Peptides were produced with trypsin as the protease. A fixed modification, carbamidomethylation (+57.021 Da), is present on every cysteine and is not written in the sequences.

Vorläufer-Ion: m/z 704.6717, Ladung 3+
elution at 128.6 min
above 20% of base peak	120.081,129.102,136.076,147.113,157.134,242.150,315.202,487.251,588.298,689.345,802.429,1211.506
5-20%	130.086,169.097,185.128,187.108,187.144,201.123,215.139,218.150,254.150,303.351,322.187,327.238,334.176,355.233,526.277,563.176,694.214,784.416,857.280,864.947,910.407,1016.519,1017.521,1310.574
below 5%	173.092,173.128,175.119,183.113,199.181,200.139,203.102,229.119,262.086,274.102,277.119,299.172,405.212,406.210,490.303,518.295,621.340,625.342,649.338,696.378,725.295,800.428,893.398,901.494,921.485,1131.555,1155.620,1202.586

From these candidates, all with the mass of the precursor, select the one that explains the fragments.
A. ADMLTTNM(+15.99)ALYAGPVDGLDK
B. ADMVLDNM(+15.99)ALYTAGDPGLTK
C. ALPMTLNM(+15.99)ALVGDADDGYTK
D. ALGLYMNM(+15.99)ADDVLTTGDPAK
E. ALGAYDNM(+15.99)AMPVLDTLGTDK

D; ALGLYMNM(+15.99)ADDVLTTGDPAK.

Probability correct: 90%
Alternatives: ALGLYM(+15.99)NMADDVLTTGDPAK (5%)
Peak annotations (first sequence): 129.102 y1-H2O+; 130.086 y1-NH3+; 136.076 imm(Y); 147.113 y1+; 157.134 a2+; 169.097 internal PA; 185.128 b2+; 187.144 internal LT-CO; 200.139 y2-H2O+; 201.123 y2-NH3+; 203.102 internal TT; 215.139 internal LT; 218.150 y2+; 242.150 b3+; 262.086 internal NM(+15.99); 274.102 internal TGD; 315.202 y3+; 327.238 a4+; 334.176 internal GLY; 355.233 b4+; 487.251 y5+; 490.303 a5+; 518.295 b5+; 588.298 y6+; 621.340 a6+; 649.338 b6+; 689.345 y7+; 784.416 y8-H2O+; 802.429 y8+; 901.494 y9+; 910.407 b8+; 1016.519 y10+; 1131.555 y11+; 1202.586 y12+; 1211.506 b11+; 1310.574 b12+